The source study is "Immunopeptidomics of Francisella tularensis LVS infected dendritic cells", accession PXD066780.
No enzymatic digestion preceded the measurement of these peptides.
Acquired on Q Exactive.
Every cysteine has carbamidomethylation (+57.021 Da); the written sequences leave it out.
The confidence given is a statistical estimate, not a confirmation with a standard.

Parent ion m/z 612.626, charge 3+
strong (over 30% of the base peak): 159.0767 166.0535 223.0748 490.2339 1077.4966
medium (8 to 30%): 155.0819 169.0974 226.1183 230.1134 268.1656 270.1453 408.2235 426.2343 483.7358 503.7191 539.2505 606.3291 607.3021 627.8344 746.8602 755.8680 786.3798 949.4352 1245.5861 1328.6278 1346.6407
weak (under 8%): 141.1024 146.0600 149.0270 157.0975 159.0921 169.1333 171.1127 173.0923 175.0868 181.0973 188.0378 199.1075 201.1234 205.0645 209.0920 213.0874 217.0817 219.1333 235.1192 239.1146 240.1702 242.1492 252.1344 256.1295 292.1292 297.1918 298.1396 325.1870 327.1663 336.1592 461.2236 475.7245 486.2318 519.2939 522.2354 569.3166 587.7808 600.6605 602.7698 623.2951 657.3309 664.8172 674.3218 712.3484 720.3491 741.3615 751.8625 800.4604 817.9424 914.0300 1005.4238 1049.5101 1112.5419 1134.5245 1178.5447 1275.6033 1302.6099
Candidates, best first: {"DKQREEYQPATPGLGM(+15.99)": 0.99}
Modifications: oxidation on M16 | Calculated mass: 1834.8520 Da | Intensity explained: 67% | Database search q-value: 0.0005 | Protein: Transmembrane emp24 domain-containing protein 9 (Tmed9, Q99KF1) | Protein positions: 70-85 | Taxon: Mus musculus | Order not shown by the fragments: D1-E5, P12-G13
Peak identities:
ion	m/z
int(PA-CO)	141.1024
int(PG)	155.0819
y2-CH4SO	159.0767
y1	166.0535
int(PA)	169.0974
int(GL)	171.1127
int(AT)	173.0923
int(TP-H2O)	181.0973
int(TP)	199.1075
y2-H2O	205.0645
y2	223.0748
b2-H2O	226.1183
int(PAT-H2O)	252.1344
int(TPG)	256.1295
int(PGL)	268.1656
int(PAT)	270.1453
int(YQ)	292.1292
int(PGLG)	325.1870
int(ATPG)	327.1663
y3	336.1592
y5-CH4SO	426.2343
y5	490.2339
b8^2	539.2505
b9^2	587.7808
b10^2	623.2951
b5	657.3309
b11-H2O^2	664.8172
y8-H2O	741.3615
b6	786.3798
b7	949.4352
b8	1077.4966
b10	1245.5861
b11-H2O	1328.6278
b11	1346.6407